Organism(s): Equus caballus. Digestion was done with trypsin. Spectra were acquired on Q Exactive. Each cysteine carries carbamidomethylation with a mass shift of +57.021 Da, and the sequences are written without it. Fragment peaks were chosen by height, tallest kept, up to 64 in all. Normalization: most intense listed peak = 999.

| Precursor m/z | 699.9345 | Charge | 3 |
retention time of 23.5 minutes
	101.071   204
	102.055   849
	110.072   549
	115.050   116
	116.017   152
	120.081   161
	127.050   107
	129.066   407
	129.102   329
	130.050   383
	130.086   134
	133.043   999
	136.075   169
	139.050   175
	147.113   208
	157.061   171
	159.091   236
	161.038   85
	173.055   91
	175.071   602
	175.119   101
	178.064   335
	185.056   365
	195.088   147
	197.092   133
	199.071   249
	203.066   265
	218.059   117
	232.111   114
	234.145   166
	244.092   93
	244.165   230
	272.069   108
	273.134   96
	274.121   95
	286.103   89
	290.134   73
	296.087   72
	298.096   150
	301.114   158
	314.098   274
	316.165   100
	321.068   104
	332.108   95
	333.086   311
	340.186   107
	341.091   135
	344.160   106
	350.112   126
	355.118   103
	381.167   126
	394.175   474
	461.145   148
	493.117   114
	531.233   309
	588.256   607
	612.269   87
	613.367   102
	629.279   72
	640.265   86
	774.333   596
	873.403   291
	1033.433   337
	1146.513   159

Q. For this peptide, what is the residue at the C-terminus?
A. K = lysine.

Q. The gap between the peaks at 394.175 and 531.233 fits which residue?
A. The interval measures 137.058 and matches histidine (H), residue mass 137.059.

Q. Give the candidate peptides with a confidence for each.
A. DSECCGDQLCVWGHCSK
Confidence in the match: 99%
Alternatives: none in contention

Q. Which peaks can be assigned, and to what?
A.
147.113,y1
234.145,y2
394.175,y3
531.233,y4
588.256,y5
774.333,y6
873.403,y7
1033.433,y8
1146.513,y9
203.066,b2
332.108,b3
129.102,y1-H2O
130.086,y1-NH3
629.279,y10-NH3++
185.056,b2-H2O
314.098,b3-H2O
175.071,a2
173.055,internal-GD
195.088,internal-GH
218.059,internal-CG
244.092,internal-DQ
274.121,internal-LC
298.096,internal-HC
301.114,internal-GDQ
321.068,internal-CC
333.086,internal-CGD
355.118,internal-GHC
381.167,internal-WGH
461.145,internal-CGDQ
493.117,internal-CCGD
101.071,Imm-Q
102.055,Imm-E
110.072,Imm-H
133.043,Imm-C(cam)
159.091,Imm-W

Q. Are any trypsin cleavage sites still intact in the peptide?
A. It has none.

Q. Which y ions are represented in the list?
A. y1, y2, y3, y4, y5, y6, y7, y8 and y9.